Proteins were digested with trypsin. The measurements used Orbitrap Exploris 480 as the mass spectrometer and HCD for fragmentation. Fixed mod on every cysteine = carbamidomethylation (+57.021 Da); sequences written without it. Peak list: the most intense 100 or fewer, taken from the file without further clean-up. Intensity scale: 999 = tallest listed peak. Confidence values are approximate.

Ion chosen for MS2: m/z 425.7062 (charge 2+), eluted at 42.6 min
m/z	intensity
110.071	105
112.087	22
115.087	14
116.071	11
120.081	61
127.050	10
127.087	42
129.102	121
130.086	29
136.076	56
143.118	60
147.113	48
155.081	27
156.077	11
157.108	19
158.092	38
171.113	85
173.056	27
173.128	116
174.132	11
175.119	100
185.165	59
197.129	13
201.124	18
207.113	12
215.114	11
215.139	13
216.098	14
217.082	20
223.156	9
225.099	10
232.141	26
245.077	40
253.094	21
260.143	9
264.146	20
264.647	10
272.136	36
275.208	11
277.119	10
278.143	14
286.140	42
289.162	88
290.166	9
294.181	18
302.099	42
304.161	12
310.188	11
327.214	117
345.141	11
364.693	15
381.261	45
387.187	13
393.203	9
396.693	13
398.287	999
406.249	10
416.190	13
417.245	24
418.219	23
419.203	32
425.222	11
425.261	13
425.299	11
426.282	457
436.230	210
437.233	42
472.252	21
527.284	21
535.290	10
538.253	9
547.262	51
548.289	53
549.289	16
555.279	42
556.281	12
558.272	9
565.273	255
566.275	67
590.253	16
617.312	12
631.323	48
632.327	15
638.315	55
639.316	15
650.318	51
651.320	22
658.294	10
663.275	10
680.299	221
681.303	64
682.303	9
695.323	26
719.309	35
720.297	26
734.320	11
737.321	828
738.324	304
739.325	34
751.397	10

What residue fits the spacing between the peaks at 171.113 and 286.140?
The spacing comes out at 115.027. That corresponds to aspartate (D), residue mass 115.027.

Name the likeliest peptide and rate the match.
{"IGDEFGGR": "99%"}

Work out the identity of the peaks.
112.087 Imm-R-NH3, 120.081 Imm-F, 143.118 a2, 157.108 y1-H2O, 158.092 y1-NH3, 171.113 b2, 173.056 int. GD, 175.119 y1, 215.114 y2-NH3, 217.082 int. DE-CO, 232.141 y2, 245.077 int. DE, 272.136 y3-NH3, 277.119 int. EF, 286.140 b3, 289.162 y3, 290.166 y3 isotope, 302.099 int. GDE, 418.219 y4-H2O, 419.203 y4-NH3, 436.230 y4, 437.233 y4 isotope, 547.262 y5-H2O, 565.273 y5, 566.275 y5 isotope, 663.275 y6-NH3, 680.299 y6, 681.303 y6 isotope, 682.303 y6 2nd isotope, 719.309 y7-H2O, 720.297 y7-NH3, 737.321 y7, 738.324 y7 isotope, 739.325 y7 2nd isotope

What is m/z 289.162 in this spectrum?
m/z 289.162 is y3: the last 3 residues (GGR), charge 1+.

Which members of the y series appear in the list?
y1, y2, y3, y4, y5, y6 and y7.

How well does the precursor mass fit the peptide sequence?
The deviation from the calculated m/z of 425.7063 is -0.3 ppm.